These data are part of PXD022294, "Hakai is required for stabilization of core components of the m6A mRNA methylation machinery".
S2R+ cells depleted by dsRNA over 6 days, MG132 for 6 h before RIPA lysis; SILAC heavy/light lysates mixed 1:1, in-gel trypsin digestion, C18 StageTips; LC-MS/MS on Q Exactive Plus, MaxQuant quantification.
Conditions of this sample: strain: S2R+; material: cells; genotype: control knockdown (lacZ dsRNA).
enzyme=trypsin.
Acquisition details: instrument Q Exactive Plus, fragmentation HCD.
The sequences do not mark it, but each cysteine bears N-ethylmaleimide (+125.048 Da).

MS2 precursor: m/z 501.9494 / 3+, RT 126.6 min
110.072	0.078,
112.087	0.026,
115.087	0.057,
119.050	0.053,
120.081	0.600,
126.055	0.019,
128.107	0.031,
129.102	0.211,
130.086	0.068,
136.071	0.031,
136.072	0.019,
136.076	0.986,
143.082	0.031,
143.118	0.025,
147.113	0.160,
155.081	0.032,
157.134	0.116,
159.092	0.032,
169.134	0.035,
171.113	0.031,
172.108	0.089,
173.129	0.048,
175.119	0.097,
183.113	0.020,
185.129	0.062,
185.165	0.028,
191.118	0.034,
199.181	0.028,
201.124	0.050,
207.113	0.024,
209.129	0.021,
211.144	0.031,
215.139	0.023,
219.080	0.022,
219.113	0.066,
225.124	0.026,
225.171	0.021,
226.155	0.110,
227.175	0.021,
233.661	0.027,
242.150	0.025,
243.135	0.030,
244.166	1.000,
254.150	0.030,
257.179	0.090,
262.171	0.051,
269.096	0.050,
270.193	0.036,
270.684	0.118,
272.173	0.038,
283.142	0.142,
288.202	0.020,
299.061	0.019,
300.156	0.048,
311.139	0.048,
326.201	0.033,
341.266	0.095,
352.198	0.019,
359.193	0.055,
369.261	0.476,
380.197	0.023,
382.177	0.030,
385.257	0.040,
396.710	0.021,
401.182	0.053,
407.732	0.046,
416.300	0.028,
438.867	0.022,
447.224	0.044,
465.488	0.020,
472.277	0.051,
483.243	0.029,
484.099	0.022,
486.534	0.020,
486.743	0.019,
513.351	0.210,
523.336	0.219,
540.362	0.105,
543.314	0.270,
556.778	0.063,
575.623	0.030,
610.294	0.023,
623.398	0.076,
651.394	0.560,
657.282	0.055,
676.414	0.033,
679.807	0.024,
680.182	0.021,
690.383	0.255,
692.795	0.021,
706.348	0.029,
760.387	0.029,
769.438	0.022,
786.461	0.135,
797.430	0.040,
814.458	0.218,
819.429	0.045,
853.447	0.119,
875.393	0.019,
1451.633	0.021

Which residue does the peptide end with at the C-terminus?
Lysine [K].

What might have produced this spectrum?
RIVPGQYFAIDPK
Chance of being right: 99%
Also possible: none

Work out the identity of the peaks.
mz,ion
112.087,immonium R-NH3
120.081,immonium F
129.102,y1-H2O
130.086,y1-NH3
136.076,immonium Y
147.113,y1
155.081,int PG
157.134,int AI-CO
185.129,int AI
191.118,int FA-CO
219.113,int FA
226.155,y2-H2O
233.661,b4²⁺
244.166,y2
254.150,int VPG
262.171,b5²⁺
270.193,b2
283.142,int PGQ
300.156,int AID
311.139,int YF
326.201,b6²⁺
341.266,a3
359.193,y3
369.261,b3
382.177,int YFA
407.732,b7²⁺
447.224,int FAID
472.277,y4
523.336,b5
543.314,y5
623.398,a6
651.394,b6
690.383,y6
786.461,a7
797.430,b7-NH3
814.458,b7
853.447,y7

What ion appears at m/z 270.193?
What appears at m/z 270.193 is b2, namely the first 2 residues (RI), charge 1+.

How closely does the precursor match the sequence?
Calc. m/z 501.9488, error +1.2 ppm.